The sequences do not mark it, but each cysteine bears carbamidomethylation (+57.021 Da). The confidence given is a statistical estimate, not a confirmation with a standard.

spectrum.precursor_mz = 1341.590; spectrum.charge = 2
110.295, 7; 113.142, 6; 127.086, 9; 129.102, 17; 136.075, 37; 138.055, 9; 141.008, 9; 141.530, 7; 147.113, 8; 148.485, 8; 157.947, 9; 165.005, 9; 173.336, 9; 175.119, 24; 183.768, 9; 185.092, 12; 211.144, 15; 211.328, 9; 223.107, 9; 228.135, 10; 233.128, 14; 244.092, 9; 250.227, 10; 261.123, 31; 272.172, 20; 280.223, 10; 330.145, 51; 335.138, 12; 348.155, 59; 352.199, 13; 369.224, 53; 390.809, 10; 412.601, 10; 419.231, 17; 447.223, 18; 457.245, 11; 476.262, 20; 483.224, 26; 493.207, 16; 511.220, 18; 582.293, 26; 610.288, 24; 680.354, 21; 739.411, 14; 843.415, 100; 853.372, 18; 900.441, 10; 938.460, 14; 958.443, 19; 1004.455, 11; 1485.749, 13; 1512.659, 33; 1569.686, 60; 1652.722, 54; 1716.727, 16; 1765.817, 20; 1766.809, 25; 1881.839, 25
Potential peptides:
1. YPSYVQDIM[+15.9949]GPM[+31.9898]FFDYGFGPFR: fairly confident, 85%
PTMs: oxidation on M9 and dioxidation on M12; Molecular formula: C127H168N26O35S2; Intensity explained: 66%; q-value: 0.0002; From protein: Urocanate hydratase (hutU, A0A2A6EE48); Residues: 421-442
Matched peaks: imm(Y) 136.075 | y1 175.119 | int(PS) 185.092 | int(VQ) 228.135 | a2 233.128 | int(QD) 244.092 | b2 261.123 | b3-H2O 330.145 | b3 348.155 | int(PSYV) 447.223 | y4 476.262 | a4 483.224 | b4-H2O 493.207 | b4 511.220 | a5 582.293 | b5 610.288 | y6 680.354 | y7 843.415 | b7 853.372 | y8 958.443 | y12 1512.659 | y13 1569.686 | y14-CH4SO 1652.722 | y14 1716.727 | y15-CH4SO 1765.817 | y15-CH4SO+i 1766.809

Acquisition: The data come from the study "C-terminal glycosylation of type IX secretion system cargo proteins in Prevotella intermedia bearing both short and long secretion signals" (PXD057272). Sample organism: Prevotella intermedia ATCC 25611 = DSM 20706. Sample details: strain: ATCC 25611; medium: brain-heart infusion and tryptic soy broth with hemin, vitamin K and cysteine; time: 24 h growth. Cleaved with trypsin. Instrument for these spectra: Orbitrap Fusion Lumos.